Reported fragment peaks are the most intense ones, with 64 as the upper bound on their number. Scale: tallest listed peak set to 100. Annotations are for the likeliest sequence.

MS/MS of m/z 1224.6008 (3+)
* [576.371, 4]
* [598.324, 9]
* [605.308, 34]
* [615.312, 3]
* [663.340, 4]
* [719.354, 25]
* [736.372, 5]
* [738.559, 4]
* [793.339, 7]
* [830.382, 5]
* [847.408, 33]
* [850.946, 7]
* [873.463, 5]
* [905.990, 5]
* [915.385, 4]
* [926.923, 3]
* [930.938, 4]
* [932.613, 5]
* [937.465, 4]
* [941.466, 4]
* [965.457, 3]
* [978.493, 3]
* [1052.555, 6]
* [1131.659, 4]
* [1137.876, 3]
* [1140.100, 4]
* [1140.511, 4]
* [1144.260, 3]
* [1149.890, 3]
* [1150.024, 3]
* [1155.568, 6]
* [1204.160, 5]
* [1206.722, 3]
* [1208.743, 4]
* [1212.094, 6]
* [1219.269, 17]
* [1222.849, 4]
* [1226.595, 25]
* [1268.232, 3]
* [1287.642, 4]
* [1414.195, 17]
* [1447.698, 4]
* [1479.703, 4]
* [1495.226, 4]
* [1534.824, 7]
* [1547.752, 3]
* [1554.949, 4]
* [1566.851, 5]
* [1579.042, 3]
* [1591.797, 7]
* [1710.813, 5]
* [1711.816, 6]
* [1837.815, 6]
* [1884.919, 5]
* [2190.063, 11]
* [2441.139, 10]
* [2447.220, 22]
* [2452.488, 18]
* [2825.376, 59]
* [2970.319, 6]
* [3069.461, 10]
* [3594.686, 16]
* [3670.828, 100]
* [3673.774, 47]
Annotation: y6+ = 663.340 | y11++ = 598.324 | y15++ = 850.946 | y22++ = 1212.094 | y26+ = 2825.376 | b5+ = 605.308 | b6+ = 719.354 | b7+ = 847.408 | b7-NH3+ = 830.382 | int PPWLNQ = 736.372
Call: (pyro)-QPPWLNQPTGFYASSSVQDFSRPPPQLVSTSNR (0.60); else other (0.40)

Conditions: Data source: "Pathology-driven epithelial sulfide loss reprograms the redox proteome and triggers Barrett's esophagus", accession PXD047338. The biological source of the sample is Homo sapiens. Sample details: material: esophageal biopsy. The protein sample was treated with trypsin for digestion. The data come from timsTOF Pro 2.